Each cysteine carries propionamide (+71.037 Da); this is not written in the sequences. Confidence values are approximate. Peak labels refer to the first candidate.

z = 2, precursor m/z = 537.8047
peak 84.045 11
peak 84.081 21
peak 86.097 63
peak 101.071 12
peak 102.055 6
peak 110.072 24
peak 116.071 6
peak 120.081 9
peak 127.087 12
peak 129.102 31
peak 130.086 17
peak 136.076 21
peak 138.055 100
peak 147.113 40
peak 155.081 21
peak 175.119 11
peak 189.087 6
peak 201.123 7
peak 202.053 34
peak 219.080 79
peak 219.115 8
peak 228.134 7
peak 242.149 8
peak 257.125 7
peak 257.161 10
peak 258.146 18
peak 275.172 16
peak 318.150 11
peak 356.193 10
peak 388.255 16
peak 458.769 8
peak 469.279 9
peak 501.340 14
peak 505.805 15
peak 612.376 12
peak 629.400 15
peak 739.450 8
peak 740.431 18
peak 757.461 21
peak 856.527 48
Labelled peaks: 147.11 y1 +K, 275.17 y2 +Q, 388.26 y3 +L, 501.34 y4 +L, 629.40 y5 +Q, 757.46 y6 +Q, 856.53 y7 +V, 219.08 b2 +AM(ox), 318.15 b3 +V, 129.10 y1-18, 130.09 y1-17, 257.16 y2-18, 258.15 y2-17, 612.38 y5-17, 740.43 y6-17, 155.08 b2-64, 505.81 precursor-64^2+, 228.13 VQ internal, 242.15 QL internal, 257.13 QQ internal, 356.19 VQQ internal, 469.28 VQQL internal, 84.05 Imm-Q-17, 84.08 Imm-K-17, 86.10 Imm-L/I, 101.07 Imm-Q
Proposed peptide: AM(ox)VQQLLQK (confidence 0.99)
PTMs: oxidation on M2
Elemental formula: C46H83N13O14S
Mass error: +4.2 ppm
Matched intensity: 68%

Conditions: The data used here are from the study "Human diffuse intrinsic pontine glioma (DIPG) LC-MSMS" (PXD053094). The analysed material came from Homo sapiens. Sample conditions: material: anti-Flag immunoprecipitate from whole-cell lysate; extract: Flag affinity pull-down, SDS-PAGE gel bands. The peptides come from proteins digested with trypsin. The instrument in this experiment was Q Exactive HF; ions were fragmented by HCD.